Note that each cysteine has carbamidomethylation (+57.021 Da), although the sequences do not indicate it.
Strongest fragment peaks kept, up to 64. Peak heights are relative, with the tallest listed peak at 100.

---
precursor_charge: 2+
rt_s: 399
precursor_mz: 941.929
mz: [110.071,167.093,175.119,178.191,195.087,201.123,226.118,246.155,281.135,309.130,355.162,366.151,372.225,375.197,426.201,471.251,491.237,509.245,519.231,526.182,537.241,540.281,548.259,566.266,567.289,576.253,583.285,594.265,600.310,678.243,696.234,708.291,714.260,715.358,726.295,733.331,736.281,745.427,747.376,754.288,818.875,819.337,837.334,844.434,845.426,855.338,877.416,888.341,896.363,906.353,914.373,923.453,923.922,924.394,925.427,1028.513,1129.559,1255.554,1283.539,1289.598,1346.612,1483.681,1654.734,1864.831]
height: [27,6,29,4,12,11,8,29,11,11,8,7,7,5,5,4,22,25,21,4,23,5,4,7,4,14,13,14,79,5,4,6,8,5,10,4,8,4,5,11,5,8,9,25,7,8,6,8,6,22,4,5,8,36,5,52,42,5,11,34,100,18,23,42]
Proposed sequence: EVGGGHGCTSPPFPQEAR
How sure: very strong, 98%
Modifications: only the fixed ones | Formula: C79H119N25O27S | Calculated monoisotopic mass: 1881.8428 Da | Bond coverage: 13 of 17 | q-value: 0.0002 | Measured neutral mass: 1881.843 Da | Order taken from the database: S10-P11, P14-Q15
Identified fragments:
1346.612  y12
600.310  y5
1028.513  y9
1129.559  y10
1289.598  y11
175.119  y1
246.155  y2
110.071  imm H
844.434  y7
509.245  a6
1654.734  y16
537.241  b6
519.231  b6-H2O
1483.681  y13
576.253  b7-H2O
594.265  b7
583.285  y5-NH3
195.087  int GH
754.288  b8
309.130  int GGGH
1283.539  b13
201.123  a2
726.295  a8
837.334  b9-H2O
226.118  int PQ
855.338  b9
736.281  b8-H2O
355.162  int PQE
566.266  a7
167.093  int GH-CO
877.416  y17 2+
747.376  y6
1255.554  a13
818.875  y16-H2O 2+
375.197  y3
567.289  int PPFPQ
733.331  y13-H2O 2+

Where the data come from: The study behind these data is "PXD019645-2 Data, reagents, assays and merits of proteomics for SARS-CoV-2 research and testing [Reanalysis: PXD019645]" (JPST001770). Enzymatic digestion was performed using trypsin. Run on Orbitrap Fusion Lumos.